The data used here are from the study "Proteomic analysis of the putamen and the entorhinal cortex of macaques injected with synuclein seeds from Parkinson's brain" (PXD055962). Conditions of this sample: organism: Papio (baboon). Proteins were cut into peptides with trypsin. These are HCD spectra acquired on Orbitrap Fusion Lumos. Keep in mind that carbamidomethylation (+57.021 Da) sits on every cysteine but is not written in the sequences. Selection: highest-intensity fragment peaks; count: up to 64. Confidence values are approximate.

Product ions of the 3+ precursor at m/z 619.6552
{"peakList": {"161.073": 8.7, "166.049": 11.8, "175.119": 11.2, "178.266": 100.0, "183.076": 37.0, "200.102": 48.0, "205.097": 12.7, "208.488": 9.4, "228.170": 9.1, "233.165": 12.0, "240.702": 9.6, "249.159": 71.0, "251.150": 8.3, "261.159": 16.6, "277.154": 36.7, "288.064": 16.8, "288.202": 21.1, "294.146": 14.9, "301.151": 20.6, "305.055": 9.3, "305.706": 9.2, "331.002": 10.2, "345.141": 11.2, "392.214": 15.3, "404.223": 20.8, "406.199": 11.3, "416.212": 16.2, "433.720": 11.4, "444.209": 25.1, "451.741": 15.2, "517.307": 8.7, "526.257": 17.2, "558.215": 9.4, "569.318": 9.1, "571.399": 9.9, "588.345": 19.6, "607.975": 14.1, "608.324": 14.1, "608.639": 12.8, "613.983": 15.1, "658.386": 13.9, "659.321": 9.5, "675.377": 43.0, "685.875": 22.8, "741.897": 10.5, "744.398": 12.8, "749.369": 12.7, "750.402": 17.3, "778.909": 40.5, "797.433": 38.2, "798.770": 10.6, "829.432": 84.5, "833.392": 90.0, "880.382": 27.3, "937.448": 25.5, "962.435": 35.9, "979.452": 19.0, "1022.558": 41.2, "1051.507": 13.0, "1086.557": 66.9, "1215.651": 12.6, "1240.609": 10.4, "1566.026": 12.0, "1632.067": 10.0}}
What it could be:
1) AQTGEGVKPSPM(+15.99)QLELR (0.99)
Mods: oxidation on M12 | Formula: C78H133N23O27S | Calculated monoisotopic mass: 1855.9462 Da | Precursor error: -1.3 ppm | Explained intensity: 35% | Cleavages seen: 9 of 16 | Source protein: Pyridoxal kinase (RRP1B, A0A096NIN1) | Position in protein: 888-904 | Observed mass: 1855.944 Da | Order not shown by the fragments: A1-Q2, G6-K8, P9-S10, P11-M12, Q13-E15
Matched peaks: y1 = 175.119; b2-NH3 = 183.076; b2 = 200.102; y2 = 288.202; b3 = 301.151; int. TGEG = 345.141; y7^2+ = 451.741; parent-NH3^3+ = 613.983; y5 = 658.386; y12^2+ = 685.875; y13^2+ = 750.402; y14^2+ = 778.909; y15-CH4SO^2+ = 797.433; y15^2+ = 829.432; y9-CH4SO = 1022.558; y9 = 1086.557